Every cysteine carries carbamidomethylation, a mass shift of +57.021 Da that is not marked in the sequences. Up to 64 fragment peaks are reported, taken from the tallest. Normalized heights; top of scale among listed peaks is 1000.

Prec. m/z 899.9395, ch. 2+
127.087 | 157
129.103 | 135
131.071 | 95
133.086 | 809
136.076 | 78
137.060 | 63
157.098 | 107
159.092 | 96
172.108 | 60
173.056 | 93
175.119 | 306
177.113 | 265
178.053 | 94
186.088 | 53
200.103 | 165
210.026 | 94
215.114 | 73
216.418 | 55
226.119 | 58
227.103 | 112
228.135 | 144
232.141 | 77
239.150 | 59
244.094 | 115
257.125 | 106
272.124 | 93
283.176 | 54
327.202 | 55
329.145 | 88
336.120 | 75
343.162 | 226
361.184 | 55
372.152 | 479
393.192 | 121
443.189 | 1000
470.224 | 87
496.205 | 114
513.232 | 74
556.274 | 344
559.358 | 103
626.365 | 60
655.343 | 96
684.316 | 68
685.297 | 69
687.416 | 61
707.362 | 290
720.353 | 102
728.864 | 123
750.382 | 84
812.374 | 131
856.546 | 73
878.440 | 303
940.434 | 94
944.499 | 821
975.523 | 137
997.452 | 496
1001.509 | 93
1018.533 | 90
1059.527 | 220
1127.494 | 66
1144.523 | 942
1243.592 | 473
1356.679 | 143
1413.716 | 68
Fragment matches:
* 129.103 = internal VG-CO
* 136.076 = imm Y
* 157.098 = internal VG
* 172.108 = a2
* 173.056 = internal GD
* 175.119 = y1
* 186.088 = internal GQ
* 200.103 = b2
* 244.094 = internal GDA
* 257.125 = b3
* 272.124 = internal VGD
* 343.162 = internal VGDA
* 372.152 = b4
* 393.192 = y3
* 443.189 = b5
* 556.274 = b6
* 655.343 = b7
* 684.316 = y5
* 812.374 = y6
* 940.434 = y7
* 997.452 = y8
* 1127.494 = y9-NH3
* 1144.523 = y9
* 1356.679 = y11
Leading candidate: (carb)-GVGDALVFGQQQYSMR, 0.90
Modifications: carbamylation on the N-terminus | Chemical formula: C77H119N23O25S | Calculated mass: 1797.8468 Da | Precursor mass error: +9.8 ppm | Intensity explained: 48% | Cleavages seen: 12 of 15 | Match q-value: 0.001 | Observed mass: 1797.864 Da

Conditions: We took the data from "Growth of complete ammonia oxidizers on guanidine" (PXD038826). The analysed material came from Candidatus Nitrospira inopinata. Cells lysed in urea/thiourea, reduced with DTT, alkylated with iodoacetamide, trypsin digested, desalted on C18 ZipTips; nanoLC-MS on Q Exactive HF, Orbitrap MS 350-1550 m/z at 120,000 resolution. Digested with trypsin. Instrument = Q Exactive HF; fragmentation = HCD.